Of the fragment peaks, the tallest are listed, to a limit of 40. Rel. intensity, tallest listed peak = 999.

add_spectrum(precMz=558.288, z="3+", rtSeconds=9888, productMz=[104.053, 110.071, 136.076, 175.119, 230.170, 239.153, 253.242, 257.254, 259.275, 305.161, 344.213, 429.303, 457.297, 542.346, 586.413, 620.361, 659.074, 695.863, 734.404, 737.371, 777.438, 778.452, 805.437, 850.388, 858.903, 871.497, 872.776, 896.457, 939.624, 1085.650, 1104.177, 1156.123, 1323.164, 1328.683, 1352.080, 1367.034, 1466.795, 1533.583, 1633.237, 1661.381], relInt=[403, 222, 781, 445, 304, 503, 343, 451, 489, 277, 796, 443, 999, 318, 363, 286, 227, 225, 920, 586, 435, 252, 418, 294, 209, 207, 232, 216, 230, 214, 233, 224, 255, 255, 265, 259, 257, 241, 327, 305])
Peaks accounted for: 104.053 imm M, 136.076 imm Y, 175.119 y1, 230.170 whole tag, 305.161 y2-NH3, 344.213 b1, 429.303 a2, 457.297 b2, 620.361 b3, 734.404 b5, 737.371 y5, 805.437 b6
Likeliest peptide: (tmt)-NIYGGAMTQWFR
Chance of being right: 99%
PTMs: a TMT 6/10/11-plex tag on the N-terminus
Share of listed intensity explained: 45%
Bond coverage: 7 of 11
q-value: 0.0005
Protein match: Collagen, type II, alpha (MGAL_10B034337, A0A8B6FD83)
Location: 1181-1192

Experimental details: The analysed material came from Mytilus galloprovincialis. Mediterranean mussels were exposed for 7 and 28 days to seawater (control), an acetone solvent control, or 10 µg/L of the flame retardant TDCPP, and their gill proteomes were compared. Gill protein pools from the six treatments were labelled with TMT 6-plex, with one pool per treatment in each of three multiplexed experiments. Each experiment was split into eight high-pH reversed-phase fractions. Proteins were cut into peptides with trypsin. Which instrument? LTQ Orbitrap Elite.